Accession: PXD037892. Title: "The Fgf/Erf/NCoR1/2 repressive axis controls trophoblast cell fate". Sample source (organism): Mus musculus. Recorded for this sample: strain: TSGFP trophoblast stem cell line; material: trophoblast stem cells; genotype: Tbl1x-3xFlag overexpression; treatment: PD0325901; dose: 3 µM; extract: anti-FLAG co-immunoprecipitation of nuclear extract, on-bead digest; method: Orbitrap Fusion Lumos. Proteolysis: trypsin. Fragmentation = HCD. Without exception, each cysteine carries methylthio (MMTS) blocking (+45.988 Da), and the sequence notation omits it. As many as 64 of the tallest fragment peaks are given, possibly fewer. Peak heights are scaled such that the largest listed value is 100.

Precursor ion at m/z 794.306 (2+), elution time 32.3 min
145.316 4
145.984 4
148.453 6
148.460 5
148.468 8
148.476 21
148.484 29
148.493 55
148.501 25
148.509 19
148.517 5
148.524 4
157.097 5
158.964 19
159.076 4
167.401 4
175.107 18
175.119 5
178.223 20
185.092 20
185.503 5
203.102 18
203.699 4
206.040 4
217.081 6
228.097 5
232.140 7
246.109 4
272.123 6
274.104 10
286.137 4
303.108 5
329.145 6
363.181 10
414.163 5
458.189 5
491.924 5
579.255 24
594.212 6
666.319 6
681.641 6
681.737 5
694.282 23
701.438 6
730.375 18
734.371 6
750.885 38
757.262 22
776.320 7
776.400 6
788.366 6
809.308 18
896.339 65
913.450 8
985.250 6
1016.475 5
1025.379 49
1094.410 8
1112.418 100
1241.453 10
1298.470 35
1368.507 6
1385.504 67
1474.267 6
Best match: TTSGESESDDSEMGR (0.99)
Elemental formula: C58H94N18O32S
Theoretical neutral mass: 1586.6002 Da
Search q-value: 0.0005
Source protein: E3 ubiquitin-protein ligase TRIP12 (Trip12, G5E870)
Protein positions: 393-407
Neutral mass: 1586.597 Da
Peak identities:
145.316 4 ?
145.984 4 ?
148.453 6 ?
148.460 5 ?
148.468 8 ?
148.476 21 ?
148.484 29 ?
148.493 55 ?
148.501 25 ?
148.509 19 ?
148.517 5 ?
148.524 4 ?
157.097 5 ?
158.964 19 ?
159.076 4 ?
167.401 4 ?
175.107 18 a2
175.119 5 y1
178.223 20 ?
185.092 20 b2-H2O
185.503 5 ?
203.102 18 b2
203.699 4 ?
206.040 4 ?
217.081 6 internal ES
228.097 5 internal TSG-H2O
232.140 7 y2
246.109 4 internal TSG
272.123 6 b3-H2O
274.104 10 internal SGE
286.137 4 ?
303.108 5 ?
329.145 6 b4-H2O
363.181 10 y3
414.163 5 ?
458.189 5 b5-H2O
491.924 5 ?
579.255 24 y5
594.212 6 ?
666.319 6 ?
681.641 6 ?
681.737 5 ?
694.282 23 y6
701.438 6 ?
730.375 18 ?
734.371 6 ?
750.885 38 ?
757.262 22 ?
776.320 7 ?
776.400 6 ?
788.366 6 ?
809.308 18 y7
896.339 65 y8
913.450 8 ?
985.250 6 ?
1016.475 5 ?
1025.379 49 y9
1094.410 8 y10-H2O
1112.418 100 y10
1241.453 10 y11
1298.470 35 y12
1368.507 6 ?
1385.504 67 y13
1474.267 6 ?